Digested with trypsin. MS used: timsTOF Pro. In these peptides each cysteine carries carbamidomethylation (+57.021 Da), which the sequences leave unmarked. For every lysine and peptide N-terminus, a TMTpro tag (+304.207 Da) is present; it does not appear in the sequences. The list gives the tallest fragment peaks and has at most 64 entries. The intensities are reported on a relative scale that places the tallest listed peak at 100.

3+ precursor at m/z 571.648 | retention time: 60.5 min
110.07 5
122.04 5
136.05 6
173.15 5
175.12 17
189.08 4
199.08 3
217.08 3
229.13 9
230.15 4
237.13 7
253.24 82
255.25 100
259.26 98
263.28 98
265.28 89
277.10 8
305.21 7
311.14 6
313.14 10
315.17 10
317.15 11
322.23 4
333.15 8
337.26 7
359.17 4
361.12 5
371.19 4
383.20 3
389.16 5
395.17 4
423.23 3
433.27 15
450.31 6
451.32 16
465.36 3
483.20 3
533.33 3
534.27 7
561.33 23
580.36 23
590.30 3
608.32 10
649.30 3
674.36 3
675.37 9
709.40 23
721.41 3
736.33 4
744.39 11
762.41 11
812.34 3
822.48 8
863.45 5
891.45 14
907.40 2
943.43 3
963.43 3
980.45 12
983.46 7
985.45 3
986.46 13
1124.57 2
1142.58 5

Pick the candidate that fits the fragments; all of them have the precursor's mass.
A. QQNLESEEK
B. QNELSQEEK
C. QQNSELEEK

C. Per candidate, the matched b and y ions number 6 for A, 4 for B and 9 for C.

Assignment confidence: firm, 99%
Fragment ions: 451.32: y1 +K, 580.36: y2 +E, 709.40: y3 +E, 822.48: y4 +L, 433.27: b1 +Q, 561.33: b2 +Q, 675.37: b3 +N, 762.41: b4 +S, 891.45: b5 +E, 744.39: b4-H2O, 533.33: a2, 863.45: a5, 305.21: cleaved tag